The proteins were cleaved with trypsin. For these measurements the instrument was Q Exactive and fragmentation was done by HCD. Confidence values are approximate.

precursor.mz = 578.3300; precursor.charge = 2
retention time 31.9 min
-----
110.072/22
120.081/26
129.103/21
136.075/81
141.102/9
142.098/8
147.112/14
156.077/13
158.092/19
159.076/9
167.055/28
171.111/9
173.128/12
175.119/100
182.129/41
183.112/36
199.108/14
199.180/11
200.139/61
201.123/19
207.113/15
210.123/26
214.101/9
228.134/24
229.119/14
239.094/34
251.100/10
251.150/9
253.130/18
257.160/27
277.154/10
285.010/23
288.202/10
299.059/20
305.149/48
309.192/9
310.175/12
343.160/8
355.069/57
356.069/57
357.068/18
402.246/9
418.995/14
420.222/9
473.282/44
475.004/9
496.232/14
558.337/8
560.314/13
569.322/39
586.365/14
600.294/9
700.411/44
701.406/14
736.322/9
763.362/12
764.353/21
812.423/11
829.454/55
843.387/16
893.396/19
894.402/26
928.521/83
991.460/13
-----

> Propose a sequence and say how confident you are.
{"QVVENIANLR": 0.99}

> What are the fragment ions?
m/z 158.092: y(1)-NH3
m/z 175.119: y(1)
m/z 200.139: a(2)
m/z 210.123: b(2)-H2O
m/z 228.134: b(2)
m/z 288.202: y(2)
m/z 309.192: b(3)-H2O
m/z 310.175: b(3)-NH3
m/z 343.160: int. VEN
m/z 402.246: y(3)
m/z 473.282: y(4)
m/z 569.322: p-H2O 2+
m/z 586.365: y(5)
m/z 700.411: y(6)
m/z 812.423: y(7)-NH3
m/z 829.454: y(7)
m/z 928.521: y(8)